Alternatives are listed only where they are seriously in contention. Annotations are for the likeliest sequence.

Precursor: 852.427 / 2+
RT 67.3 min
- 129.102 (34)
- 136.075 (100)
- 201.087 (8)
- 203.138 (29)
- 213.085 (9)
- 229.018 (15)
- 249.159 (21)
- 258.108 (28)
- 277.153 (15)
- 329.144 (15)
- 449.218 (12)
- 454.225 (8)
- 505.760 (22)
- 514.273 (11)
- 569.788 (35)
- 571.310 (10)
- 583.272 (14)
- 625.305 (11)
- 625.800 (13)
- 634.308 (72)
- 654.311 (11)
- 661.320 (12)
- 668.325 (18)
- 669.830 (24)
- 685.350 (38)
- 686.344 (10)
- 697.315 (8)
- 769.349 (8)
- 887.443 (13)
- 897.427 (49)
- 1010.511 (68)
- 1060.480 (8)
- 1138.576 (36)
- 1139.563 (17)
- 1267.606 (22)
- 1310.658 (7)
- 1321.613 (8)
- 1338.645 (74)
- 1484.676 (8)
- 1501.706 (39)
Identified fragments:
ion	m/z
Y immonium	136.075
internal AE	201.087
y2+	203.138
internal PD	213.085
internal YI-CO	249.159
internal QE	258.108
internal YI	277.153
internal QEA	329.144
b8++	449.218
internal PDLQ	454.225
b9++	505.760
b10++	569.788
b5+	571.310
internal PDLQE	583.272
b11-H2O++	625.305
b11-NH3++	625.800
b11++	634.308
internal PDLQEA	654.311
b12-NH3++	661.320
b6-NH3+	668.325
b12++	669.830
b6+	685.350
b8+	897.427
b9+	1010.511
b10+	1138.576
b11+	1267.606
a12+	1310.658
b12-NH3+	1321.613
b12+	1338.645
b13-NH3+	1484.676
b13+	1501.706
Best match: KLAEENPDLQEAYIA, probability 99%
Modified residues: none
Molecular formula: C75H118N18O27
Calculated monoisotopic mass: 1702.8414 Da
Backbone bonds with an ion: 8 of 14
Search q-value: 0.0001
Protein: Ganglioside-induced differentiation-associated protein 1 (GDAP1, Q8TB36)
Protein positions: 173-187
Organism: Homo sapiens
Neutral mass: 1702.839 Da

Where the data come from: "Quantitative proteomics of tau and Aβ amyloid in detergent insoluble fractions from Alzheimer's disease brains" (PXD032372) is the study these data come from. The sample was obtained from Homo sapiens. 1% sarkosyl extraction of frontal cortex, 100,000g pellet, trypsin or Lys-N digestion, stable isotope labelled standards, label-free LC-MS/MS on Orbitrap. Sample conditions: material: frontal cortex; clinical group: Alzheimer's disease. Peptides were produced with Lys-N as the protease. Precursors were fragmented using HCD; instrument: Orbitrap Eclipse.